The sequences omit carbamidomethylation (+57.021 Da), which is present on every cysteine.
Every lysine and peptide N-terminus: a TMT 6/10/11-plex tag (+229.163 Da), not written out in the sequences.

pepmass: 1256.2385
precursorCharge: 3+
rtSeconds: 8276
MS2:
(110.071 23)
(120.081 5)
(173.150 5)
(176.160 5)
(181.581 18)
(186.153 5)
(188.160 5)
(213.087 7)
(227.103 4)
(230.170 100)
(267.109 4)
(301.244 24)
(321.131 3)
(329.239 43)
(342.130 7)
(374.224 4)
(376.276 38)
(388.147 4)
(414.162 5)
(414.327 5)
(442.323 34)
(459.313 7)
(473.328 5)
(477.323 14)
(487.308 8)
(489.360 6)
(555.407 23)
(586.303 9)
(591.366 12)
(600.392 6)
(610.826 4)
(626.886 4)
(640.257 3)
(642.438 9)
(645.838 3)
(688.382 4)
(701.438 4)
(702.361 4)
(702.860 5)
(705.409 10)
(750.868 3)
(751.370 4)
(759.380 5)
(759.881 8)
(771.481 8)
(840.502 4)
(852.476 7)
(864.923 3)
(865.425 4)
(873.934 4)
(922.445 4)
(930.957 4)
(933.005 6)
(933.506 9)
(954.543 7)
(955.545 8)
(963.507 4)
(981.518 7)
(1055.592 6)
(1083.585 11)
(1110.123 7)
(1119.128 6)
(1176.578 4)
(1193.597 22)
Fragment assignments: 376.276 y1; 477.323 y2; 591.366 y3; 705.409 y4; 852.476 y5; 981.518 y6; 1193.597 y8; 329.239 b1; 442.323 b2; 555.407 b3; 642.438 b4; 771.481 b5; 459.313 y2-H2O; 688.382 y4-NH3; 963.507 y6-H2O; 1176.578 y8-NH3; 840.502 b6-H3PO4; 954.543 b7-H3PO4; 1083.585 b8-H3PO4; 610.826 b9-H3PO4++; 301.244 a1; 414.327 a2; 213.087 int PD; 267.109 int EH; 342.130 int PDE; 110.071 H immonium; 120.081 F immonium; 230.170 intact tag; 955.545 b7-H3PO4 isotope
Shortlist:
1) VILSES[Phospho]NEHS[Phospho]NNLDNFEEIPDEFNNTK | confident, 99%
Modifications: phosphorylation on S6 and phosphorylation on S10
Molecular formula: C150[13C]8H244N38[15N]2O62P2
Theoretical neutral mass: 3765.6854 Da
Precursor error: +2.2 ppm
Explained intensity: 71%
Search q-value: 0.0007
Protein match: Vacuolar protein sorting-associated protein 9, putative (PF3D7_0815800, Q8IAZ5)
Residues whose order the peaks leave open: S6-I19, P20-D21

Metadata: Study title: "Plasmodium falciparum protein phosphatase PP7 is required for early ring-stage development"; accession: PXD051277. Organism of origin: Plasmodium falciparum 3D7. The study examines the role of the calcium-dependent phosphatase PP7 in asexual blood-stage Plasmodium falciparum using a rapamycin-inducible DiCre gene disruption line. Schizonts from vehicle (DMSO) and rapamycin-treated PP7-HA:loxP parasites (five replicates each) were pooled into one TMT10plex set for phosphoproteomics, so each run mixes both conditions. Recorded for this sample: strain: 3D7 DiCre PP7-HA:loxP; material: schizonts (saponin-lysed parasite pellet); medium: RPMI 1640 with Albumax II in human erythrocytes; extract: SMOAC phosphopeptide enrichment, basic reversed-phase fractionation; tmt channels: vehicle (DMSO) vs rapamycin-induced PP7 disruption, 5 each; fraction: fraction 4. The protease here was trypsin. Fragmentation was carried out by HCD, with Orbitrap Eclipse as the instrument.